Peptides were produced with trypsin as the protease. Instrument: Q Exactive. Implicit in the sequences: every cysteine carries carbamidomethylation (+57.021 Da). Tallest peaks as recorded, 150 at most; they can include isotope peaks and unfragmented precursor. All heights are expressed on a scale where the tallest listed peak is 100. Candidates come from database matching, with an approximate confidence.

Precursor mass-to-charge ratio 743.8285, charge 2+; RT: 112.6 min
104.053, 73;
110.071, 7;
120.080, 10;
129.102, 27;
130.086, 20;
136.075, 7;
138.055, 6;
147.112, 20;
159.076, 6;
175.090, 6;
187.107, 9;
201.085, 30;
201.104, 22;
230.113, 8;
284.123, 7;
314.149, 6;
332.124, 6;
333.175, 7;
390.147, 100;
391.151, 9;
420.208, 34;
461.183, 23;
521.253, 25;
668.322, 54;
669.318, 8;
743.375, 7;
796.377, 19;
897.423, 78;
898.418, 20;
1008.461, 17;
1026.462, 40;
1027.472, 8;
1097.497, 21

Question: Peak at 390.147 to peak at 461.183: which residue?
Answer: Gap of 71.036 observed, consistent with residue mass 71.037 for alanine (A).

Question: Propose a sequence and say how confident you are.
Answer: {"[-17.0265]-QFMAETQFTSGEK": "very high"}

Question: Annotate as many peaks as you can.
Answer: 147.112 = y(1), 333.175 = y(3), 420.208 = y(4), 521.253 = y(5), 668.322 = y(6), 796.377 = y(7), 897.423 = y(8), 1026.462 = y(9), 1097.497 = y(10), 390.147 = b(3), 461.183 = b(4), 129.102 = y(1)-H2O, 130.086 = y(1)-NH3, 1008.461 = y(9)-H2O, 201.085 = int AE, 230.113 = int TQ, 332.124 = int MAE, 104.053 = imm. M, 120.080 = imm. F, 391.151 = b(3)+i, 1027.472 = y(9)+i